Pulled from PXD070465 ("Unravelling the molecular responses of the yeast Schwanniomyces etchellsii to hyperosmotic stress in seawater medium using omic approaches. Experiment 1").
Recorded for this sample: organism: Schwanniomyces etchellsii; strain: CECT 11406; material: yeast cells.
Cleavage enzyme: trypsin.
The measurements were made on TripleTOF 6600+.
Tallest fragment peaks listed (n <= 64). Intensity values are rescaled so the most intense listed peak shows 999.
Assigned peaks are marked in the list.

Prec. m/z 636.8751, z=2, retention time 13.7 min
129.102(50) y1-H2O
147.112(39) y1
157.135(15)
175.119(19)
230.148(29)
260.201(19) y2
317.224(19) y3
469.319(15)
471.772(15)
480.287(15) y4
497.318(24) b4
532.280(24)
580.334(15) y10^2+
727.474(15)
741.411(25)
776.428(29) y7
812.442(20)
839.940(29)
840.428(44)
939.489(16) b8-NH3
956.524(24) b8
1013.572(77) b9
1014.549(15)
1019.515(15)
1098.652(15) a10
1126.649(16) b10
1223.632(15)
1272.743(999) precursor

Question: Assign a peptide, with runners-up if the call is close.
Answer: LNRIPQAYGIK
Estimated probability: 99%